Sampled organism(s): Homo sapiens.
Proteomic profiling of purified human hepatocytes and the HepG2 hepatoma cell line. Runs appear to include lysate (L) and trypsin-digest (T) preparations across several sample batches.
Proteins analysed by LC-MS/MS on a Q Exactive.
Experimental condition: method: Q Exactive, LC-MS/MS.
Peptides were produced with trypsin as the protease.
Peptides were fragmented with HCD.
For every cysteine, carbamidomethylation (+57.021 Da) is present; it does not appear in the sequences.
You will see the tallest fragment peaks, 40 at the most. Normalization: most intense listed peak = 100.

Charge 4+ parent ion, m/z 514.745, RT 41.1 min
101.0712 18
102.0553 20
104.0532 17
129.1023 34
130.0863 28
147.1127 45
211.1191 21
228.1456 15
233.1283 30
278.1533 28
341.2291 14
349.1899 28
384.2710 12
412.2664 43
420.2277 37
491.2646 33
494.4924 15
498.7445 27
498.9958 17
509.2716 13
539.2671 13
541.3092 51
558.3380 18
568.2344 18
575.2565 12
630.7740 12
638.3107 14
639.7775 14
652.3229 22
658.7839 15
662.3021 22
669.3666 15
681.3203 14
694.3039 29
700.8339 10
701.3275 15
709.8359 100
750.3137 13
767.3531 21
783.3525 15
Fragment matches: y1+ +K = 147.1127, y2+ +M = 278.1533, y3+ +A = 349.1899, y4+ +A = 420.2277, y5+ +A = 491.2646, y11++ = 658.7839, y12++ +A = 694.3039, b2+ +AR = 228.1456, b3+ +L = 341.2291, b4+ +A = 412.2664, b5+ +E = 541.3092, b6+ +Q = 669.3666, b11++ = 652.3229, b12++ +D = 709.8359, b13++ +M(ox) = 783.3525, y1-H2O+ = 129.1023, y1-NH3+ = 130.0863, y12-CH4SO++ = 662.3021, b2-NH3+ = 211.1191, b12-H2O++ = 700.8339, b12-NH3++ = 701.3275, a4+ = 384.2710, parent-CH4SO++++ = 498.7445, imm Q = 101.0712, imm E = 102.0553, imm M = 104.0532, parent-CH4SO++++ isotope = 498.9958
Proposed peptide: ARLAEQAERYDDM(ox)AAAMK, 0.99
Mods: oxidation on M13; Formula: C84H138N26O30S2; Explained intensity: 78%; Bonds covered: 13 of 17; Protein: 14-3-3 protein gamma (YWHAG, P61981); Species: Homo sapiens; Stretches of unproven order: A1-R2, E8-D11